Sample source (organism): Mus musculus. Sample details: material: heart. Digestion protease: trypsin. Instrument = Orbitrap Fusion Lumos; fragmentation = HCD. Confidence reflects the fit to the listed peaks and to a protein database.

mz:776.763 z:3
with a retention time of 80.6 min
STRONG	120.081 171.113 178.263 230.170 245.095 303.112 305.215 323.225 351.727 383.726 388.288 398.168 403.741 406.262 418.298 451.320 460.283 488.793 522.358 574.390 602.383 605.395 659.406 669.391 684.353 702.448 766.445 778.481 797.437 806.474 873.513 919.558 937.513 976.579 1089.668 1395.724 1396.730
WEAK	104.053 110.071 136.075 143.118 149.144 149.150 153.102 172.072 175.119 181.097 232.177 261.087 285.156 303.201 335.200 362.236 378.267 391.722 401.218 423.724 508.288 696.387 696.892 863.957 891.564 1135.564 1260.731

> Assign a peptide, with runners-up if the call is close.
(+304.21)-TPVGFIGLGNMGNPM(+15.99)AK(+304.21)
Chance of being right: 99%

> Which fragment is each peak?
104.05 -> M immonium, 120.08 -> F immonium, 143.12 -> internal IG-CO, 171.11 -> internal IG, 172.07 -> internal GN, 245.10 -> internal PM(+15.99), 285.16 -> internal LGN, 303.11 -> internal GNM, 303.20 -> y3-CH4SO^2+, 305.22 -> intact tag, 335.20 -> y3^2+, 351.73 -> y4-CH4SO^2+, 378.27 -> a1, 383.73 -> y4^2+, 401.22 -> internal PVGF, 406.26 -> b1, 451.32 -> y1, 522.36 -> y2, 574.39 -> a3, 602.38 -> b3, 605.40 -> y3-CH4SO, 659.41 -> b4, 669.39 -> y3, 702.45 -> y4-CH4SO, 766.45 -> y4, 778.48 -> a5, 806.47 -> b5, 863.96 -> y14^2+, 873.51 -> y6-CH4SO, 891.56 -> a6, 919.56 -> b6, 937.51 -> y6, 976.58 -> b7, 1089.67 -> b8, 1260.73 -> b10

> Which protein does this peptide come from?
3-hydroxyisobutyrate dehydrogenase, mitochondrial (Hibadh, Q99L13), residues 39 to 55.

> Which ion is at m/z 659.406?
The ion observed at m/z 659.406 is b4. It represents the first 4 residues (TPVG), charge 1+.

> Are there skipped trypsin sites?
Missed cleavages: none.

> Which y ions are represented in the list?
y1, y2, y3, y4, y6 and y14.